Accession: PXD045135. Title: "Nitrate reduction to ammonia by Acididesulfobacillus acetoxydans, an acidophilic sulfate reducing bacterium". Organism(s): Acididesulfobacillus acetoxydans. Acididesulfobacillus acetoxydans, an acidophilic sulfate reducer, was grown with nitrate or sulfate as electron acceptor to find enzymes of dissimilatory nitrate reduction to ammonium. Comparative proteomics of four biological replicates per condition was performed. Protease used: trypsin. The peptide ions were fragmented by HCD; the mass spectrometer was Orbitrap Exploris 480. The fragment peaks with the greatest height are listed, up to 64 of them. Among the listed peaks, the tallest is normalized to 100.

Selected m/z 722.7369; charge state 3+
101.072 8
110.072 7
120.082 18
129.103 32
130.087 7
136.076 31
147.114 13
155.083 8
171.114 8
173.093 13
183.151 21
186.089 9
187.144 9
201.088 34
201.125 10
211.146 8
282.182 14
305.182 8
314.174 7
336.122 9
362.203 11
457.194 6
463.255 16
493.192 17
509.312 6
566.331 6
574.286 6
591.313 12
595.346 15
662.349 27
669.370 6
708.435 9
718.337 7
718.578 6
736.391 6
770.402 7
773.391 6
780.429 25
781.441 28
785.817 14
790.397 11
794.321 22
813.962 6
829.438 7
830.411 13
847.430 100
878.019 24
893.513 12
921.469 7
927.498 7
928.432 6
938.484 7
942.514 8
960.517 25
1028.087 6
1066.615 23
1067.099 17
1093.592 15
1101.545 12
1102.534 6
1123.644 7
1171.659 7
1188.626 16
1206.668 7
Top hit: EALPLALNGVDLIGQAQTGTGK [98%]
PTMs: none; Molecular formula: C94H160N26O32; Mass error: +9.1 ppm; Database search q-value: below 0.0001; Source protein: ATP-dependent RNA helicase CshA (DEACI_0370, A0A8S0Y3W4); Protein positions: 36-57; Taxon: Acididesulfobacillus acetoxydans; Neutral mass: 2165.189 Da; Order not fixed by the main ion series: E1-A2, P4-A6, N8-V10, T20-G21
Matched peaks:
847.43  y9
201.09  b2
129.10  y1-18
662.35  y7
960.52  y10
183.15  internal-LP-28
463.26  y5
1188.63  y12
595.35  b6
1093.59  b11
282.18  internal-ALP
173.09  a2
147.11  y1
830.41  y9-17
591.31  y6
790.40  y8
362.20  y4
186.09  internal-GQ
708.44  b7
171.11  internal-IG
942.51  y10-18
211.15  internal-LP
305.18  y3
101.07  immonium Q
314.17  b3
130.09  y1-17
1206.67  b12
773.39  y8-17
566.33  internal-PLALNG
574.29  y6-17
509.31  internal-PLALN